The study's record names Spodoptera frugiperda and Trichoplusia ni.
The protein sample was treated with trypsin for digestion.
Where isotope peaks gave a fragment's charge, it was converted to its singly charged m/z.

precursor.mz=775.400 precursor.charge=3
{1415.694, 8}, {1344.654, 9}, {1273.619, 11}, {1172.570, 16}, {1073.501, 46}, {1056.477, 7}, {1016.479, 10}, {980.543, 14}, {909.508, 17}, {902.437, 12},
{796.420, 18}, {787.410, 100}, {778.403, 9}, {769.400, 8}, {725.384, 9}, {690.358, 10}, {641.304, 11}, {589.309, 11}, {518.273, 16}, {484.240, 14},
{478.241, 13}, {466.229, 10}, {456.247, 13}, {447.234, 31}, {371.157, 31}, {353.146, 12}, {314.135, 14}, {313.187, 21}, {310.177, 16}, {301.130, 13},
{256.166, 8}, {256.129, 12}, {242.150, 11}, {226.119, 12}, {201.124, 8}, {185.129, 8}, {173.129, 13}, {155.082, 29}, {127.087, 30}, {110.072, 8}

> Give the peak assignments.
[(310.177, "y2"), (447.234, "y3"), (518.273, "y4"), (589.309, "y5"), (690.358, "y6"), (787.410, "y7"), (902.437, "y8"), (1016.479, "y9"), (1073.501, "y10"), (1172.570, "y11"), (1273.619, "y12"), (1344.654, "y13"), (1415.694, "y14"), (155.082, "b2"), (256.129, "b3"), (371.157, "b4"), (484.240, "b5"), (725.384, "b7"), (796.420, "b8"), (909.508, "b9"), (980.543, "b10"), (1056.477, "y10-NH3"), (353.146, "b4-H2O"), (466.229, "b5-H2O"), (778.403, "b8-H2O"), (127.087, "a2"), (456.247, "a5"), (769.400, "precursor-H2O+++"), (173.129, "internal-TV-CO"), (185.129, "internal-AL"), (201.124, "internal-TV"), (242.150, "internal-LQ"), (256.166, "internal-ALA"), (301.130, "internal-HY"), (313.187, "internal-LQA"), (314.135, "internal-PTD"), (478.241, "internal-PTAAH"), (641.304, "internal-PTAAHY"), (110.072, "immonium H")]

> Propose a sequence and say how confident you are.
GPTDILQALAATVGNDPTAAHYK
Confidence: confident

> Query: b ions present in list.
b2, b3, b4, b5, b7, b8, b9 and b10.